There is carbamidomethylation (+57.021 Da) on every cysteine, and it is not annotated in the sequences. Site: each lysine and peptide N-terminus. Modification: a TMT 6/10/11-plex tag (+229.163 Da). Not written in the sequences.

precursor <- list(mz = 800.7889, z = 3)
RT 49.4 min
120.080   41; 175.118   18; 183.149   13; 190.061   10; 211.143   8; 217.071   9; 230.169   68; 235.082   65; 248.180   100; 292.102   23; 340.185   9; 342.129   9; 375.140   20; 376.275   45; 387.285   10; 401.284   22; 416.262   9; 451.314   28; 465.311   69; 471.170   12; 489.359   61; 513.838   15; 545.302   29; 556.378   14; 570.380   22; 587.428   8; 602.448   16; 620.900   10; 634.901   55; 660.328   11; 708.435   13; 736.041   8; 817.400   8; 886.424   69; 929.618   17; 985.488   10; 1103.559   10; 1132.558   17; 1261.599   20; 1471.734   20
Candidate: KLTQPIEFVPEDEIQR, 0.99
PTMs: only the fixed ones | Elemental formula: C103[13C]8H180N24[15N]2O32 | Explained intensity: 57% | Protein match: RNA-binding protein 41 (RBM41, Q96IZ5) | Residues: 270-285 | Measured neutral mass: 2399.345 Da
Assignments:
120.080   41 [Imm-F]; 175.118   18 [y1]; 183.149   13 [PI-CO internal]; 190.061   10 [?]; 211.143   8 [PI internal]; 217.071   9 [?]; 230.169   68 [tag ion]; 235.082   65 [?]; 248.180   100 [?]; 292.102   23 [?]; 340.185   9 [PIE internal]; 342.129   9 [PED internal]; 375.140   20 [?]; 376.275   45 [?]; 387.285   10 [?]; 401.284   22 [b3++]; 416.262   9 [y3]; 451.314   28 [?]; 465.311   69 [b4++]; 471.170   12 [PEDE internal]; 489.359   61 [?]; 513.838   15 [b5++]; 545.302   29 [y4]; 556.378   14 [?]; 570.380   22 [b6++]; 587.428   8 [b1]; 602.448   16 [?]; 620.900   10 [?]; 634.901   55 [b7++]; 660.328   11 [y5]; 708.435   13 [b8++]; 736.041   8 [?]; 817.400   8 [?]; 886.424   69 [y7]; 929.618   17 [b4]; 985.488   10 [y8]; 1103.559   10 [?]; 1132.558   17 [y9]; 1261.599   20 [y10]; 1471.734   20 [y12]

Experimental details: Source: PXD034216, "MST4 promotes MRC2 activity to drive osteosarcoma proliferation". Sample from Homo sapiens. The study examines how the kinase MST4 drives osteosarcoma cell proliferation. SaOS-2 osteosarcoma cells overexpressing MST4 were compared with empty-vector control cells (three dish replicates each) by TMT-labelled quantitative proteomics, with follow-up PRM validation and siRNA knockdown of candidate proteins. Cell pellets lysed in SDT buffer, FASP trypsin digestion, TMT 6-plex labelling, high-pH reverse-phase fractionation, nanoLC C18 separation, Orbitrap data-dependent top10 HCD acquisition in positive mode. Sample details: strain: SaOS-2; material: osteosarcoma cells; tmt mix: MST4 overexpression and empty vector control, three replicates each. The proteins were cleaved with trypsin. Spectra were acquired by HCD fragmentation; the instrument was Orbitrap Fusion.